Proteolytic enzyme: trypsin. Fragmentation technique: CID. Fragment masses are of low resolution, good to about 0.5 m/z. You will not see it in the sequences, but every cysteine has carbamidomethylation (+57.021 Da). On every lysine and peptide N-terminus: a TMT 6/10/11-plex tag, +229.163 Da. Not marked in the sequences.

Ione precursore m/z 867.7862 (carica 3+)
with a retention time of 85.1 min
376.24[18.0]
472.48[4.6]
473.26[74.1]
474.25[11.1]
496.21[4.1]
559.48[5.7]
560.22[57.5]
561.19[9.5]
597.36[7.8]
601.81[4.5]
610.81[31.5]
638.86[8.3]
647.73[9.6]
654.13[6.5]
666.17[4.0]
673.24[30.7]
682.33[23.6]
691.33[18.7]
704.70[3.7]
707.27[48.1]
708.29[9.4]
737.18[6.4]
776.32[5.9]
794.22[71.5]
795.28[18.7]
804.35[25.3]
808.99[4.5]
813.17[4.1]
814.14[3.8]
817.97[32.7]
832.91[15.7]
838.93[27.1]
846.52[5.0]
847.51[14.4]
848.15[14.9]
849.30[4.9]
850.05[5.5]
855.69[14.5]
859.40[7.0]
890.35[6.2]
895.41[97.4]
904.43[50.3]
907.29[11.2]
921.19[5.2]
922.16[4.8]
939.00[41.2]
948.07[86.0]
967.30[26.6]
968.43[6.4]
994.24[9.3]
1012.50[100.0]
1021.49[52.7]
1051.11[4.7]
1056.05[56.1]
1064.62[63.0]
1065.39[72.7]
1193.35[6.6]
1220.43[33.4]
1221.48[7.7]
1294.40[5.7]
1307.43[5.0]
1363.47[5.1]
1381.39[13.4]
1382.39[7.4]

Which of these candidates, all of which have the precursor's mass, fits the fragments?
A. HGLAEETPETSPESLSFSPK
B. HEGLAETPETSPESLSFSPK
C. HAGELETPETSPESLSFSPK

B, that is, HEGLAETPETSPESLSFSPK. Ion types: b and y; matched: 28 for A, 30 for B and 28 for C.

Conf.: confident, 99%
Annotated peaks:
1012.50 b17-18^2+
895.41 b15-18^2+
948.07 b16^2+
473.26 y2
1065.39 b18^2+
794.22 y5
560.22 y3
1056.05 b18-18^2+
1021.49 b17^2+
904.43 b15^2+
707.27 y4
939.00 b16-18^2+
1220.43 y9
817.97 y13^2+
610.81 y9^2+
838.93 b14-18^2+
967.30 b7
804.35 b13^2+
682.33 b11-18^2+
691.33 b11^2+
795.28 y5 isotope
376.24 y1
848.15 b14^2+ or b6-18
1381.39 b11
907.29 y6
474.25 y2 isotope
647.73 b10^2+
561.19 y3 isotope
708.29 y4 isotope
994.24 y7
638.86 b10-18^2+
597.36 b9^2+
1221.48 y9 isotope
1382.39 b11 isotope
859.40 y14-18^2+
1193.35 b9
654.13 y10^2+
737.18 b5
890.35 y6-17
776.32 y5-18
1294.40 b10
1363.47 b11-18
1307.43 y10
496.21 b2
666.17 b4
704.70 y11^2+